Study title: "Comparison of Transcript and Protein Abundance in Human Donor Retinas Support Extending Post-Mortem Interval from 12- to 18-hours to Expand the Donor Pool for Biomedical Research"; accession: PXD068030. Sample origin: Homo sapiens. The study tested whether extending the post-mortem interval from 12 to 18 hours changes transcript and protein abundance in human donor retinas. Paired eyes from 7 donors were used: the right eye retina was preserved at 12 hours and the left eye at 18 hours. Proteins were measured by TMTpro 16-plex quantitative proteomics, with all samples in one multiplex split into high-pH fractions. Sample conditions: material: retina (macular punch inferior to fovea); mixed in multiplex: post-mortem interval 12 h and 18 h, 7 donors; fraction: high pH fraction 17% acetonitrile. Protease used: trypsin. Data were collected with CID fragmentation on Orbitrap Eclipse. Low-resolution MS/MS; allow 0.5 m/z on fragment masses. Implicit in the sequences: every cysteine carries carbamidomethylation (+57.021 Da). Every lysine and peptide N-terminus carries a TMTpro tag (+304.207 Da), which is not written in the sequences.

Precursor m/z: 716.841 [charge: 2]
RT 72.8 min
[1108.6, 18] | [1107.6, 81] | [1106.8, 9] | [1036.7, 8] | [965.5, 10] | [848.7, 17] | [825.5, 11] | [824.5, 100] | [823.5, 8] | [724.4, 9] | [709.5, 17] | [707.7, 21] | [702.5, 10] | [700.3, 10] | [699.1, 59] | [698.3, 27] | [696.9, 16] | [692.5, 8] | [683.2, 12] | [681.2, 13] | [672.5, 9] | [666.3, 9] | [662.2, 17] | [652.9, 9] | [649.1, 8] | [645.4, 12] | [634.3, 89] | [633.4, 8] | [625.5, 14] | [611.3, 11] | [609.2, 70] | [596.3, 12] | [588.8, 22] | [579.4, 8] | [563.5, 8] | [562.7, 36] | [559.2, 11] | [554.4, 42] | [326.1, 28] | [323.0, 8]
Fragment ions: 326.1 y2, 609.2 y5, 724.4 y6, 965.5 y8, 596.3 b2, 709.5 b3, 824.5 b4, 1036.7 b6, 1107.6 b7, 579.4 b2-NH3, 692.5 b3-NH3, 707.7 p-H2O 2+, 825.5 b4 13C, 1108.6 b7 13C
Sequences that fit:
1. YQIDPDACF 0.99
Modifications: only the fixed ones
Intensity explained: 45%
Cleavages seen: 6 of 8
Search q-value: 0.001
Species: Homo sapiens
Measured neutral mass: 1431.667 Da
Residues whose order the peaks leave open: P5-D6, C8-F9